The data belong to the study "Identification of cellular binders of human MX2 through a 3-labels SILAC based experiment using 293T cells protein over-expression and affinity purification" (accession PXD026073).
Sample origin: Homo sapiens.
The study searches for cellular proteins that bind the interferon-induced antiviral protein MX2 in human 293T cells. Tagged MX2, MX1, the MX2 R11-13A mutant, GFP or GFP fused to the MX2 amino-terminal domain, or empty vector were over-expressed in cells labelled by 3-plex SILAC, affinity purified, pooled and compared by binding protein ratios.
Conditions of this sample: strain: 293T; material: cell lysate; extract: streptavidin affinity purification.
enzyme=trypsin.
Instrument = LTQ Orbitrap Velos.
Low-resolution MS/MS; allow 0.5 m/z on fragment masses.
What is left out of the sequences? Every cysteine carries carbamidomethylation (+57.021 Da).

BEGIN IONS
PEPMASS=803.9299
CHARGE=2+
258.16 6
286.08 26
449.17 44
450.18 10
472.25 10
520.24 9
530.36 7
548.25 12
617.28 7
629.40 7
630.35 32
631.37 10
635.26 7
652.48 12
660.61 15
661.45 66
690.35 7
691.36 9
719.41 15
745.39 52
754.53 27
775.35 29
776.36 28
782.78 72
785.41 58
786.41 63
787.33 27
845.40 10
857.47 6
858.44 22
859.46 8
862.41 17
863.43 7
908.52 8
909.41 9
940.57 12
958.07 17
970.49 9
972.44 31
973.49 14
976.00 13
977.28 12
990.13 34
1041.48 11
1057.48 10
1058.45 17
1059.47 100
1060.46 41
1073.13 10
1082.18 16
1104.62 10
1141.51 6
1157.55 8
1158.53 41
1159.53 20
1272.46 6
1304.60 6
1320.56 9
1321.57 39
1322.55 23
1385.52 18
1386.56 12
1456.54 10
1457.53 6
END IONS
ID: VWYVSNIDGTHIAK(+4) - 99%
Formula: C74H107[2H]4N19O21
Error: -0.0 ppm
Explained intensity: 60%
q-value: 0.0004
Identified fragments: y4 (472.25), y6 (630.35), y7 (745.39), y8 (858.44), y9 (972.44), y10 (1059.47), y11 (1158.53), y12 (1321.57), y12++ (661.45), y13++ (754.53), b2 (286.08), b3 (449.17), b4 (548.25), b5 (635.26), b7 (862.41), b8 (977.28), b11 (1272.46), b12 (1385.52), b13 (1456.54), y10-H2O (1041.48), y11-NH3 (1141.51), y12-NH3 (1304.60), y12-H2O++ (652.48), b5-H2O (617.28), b7-NH3 (845.40), a2 (258.16), a4 (520.24), b3 isotope (450.18), y6 isotope (631.37), y8 isotope (859.46), b7 isotope (863.43), y9 isotope (973.49), y10 isotope (1060.46), y11 isotope (1159.53), y12 isotope (1322.55), b12 isotope (1386.56), b13 isotope (1457.53)